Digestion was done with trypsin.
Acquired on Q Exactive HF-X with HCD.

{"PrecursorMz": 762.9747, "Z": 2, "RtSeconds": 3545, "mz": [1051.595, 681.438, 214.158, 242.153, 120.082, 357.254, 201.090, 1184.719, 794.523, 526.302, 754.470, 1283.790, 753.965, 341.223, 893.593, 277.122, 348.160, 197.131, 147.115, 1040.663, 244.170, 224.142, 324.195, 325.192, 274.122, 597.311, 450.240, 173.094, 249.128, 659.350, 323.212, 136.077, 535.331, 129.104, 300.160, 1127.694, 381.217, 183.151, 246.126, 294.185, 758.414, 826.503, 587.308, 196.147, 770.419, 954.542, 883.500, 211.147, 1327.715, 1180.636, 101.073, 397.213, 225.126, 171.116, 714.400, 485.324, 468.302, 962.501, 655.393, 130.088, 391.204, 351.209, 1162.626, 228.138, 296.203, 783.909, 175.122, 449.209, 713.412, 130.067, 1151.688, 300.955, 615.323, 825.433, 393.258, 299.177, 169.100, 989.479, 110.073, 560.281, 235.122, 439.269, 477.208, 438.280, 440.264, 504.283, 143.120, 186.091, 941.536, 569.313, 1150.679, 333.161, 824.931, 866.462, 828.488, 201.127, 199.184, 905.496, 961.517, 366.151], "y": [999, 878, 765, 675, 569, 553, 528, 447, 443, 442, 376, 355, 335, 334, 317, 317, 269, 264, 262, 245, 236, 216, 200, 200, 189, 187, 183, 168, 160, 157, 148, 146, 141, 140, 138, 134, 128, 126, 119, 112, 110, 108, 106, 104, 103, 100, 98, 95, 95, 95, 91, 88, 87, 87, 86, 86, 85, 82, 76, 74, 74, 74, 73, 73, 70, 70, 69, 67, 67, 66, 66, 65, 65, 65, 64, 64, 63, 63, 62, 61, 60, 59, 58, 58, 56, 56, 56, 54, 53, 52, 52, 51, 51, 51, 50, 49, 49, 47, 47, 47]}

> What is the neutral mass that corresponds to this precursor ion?
1523.935 Da, the result of (m/z minus 1.00728) times 2.

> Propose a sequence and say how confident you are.
QLVGSFVLPVQPIK
Confidence in the match: 99%

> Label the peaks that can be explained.
147.115 = y1, 357.254 = y3, 681.438 = y6, 794.523 = y7, 893.593 = y8, 1040.663 = y9, 1127.694 = y10, 1184.719 = y11, 1283.790 = y12, 242.153 = b2, 341.223 = b3, 129.104 = y1-H2O, 130.088 = y1-NH3, 224.142 = b2-H2O, 225.126 = b2-NH3, 323.212 = b3-H2O, 324.195 = b3-NH3, 381.217 = b4-NH3, 615.323 = b6-NH3, 713.412 = b7-H2O, 1150.679 = b11-H2O, 101.073 = a1, 214.158 = a2, 753.965 = parent-H2O++, 183.151 = internal LP-CO, 197.131 = internal PV, 211.147 = internal LP, 228.138 = internal VQ, 325.192 = internal PVQ, 391.204 = internal VGSF, 438.280 = internal LPVQ, 535.331 = internal PVQPI, 120.082 = imm(F), 754.470 = parent-H2O++ iso1, 1151.688 = b11-H2O iso1

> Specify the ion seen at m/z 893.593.
m/z 893.593 = y8; the last 8 residues (VLPVQPIK), charge 1+.

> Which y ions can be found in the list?
y1, y3, y6, y7, y8, y9, y10, y11 and y12.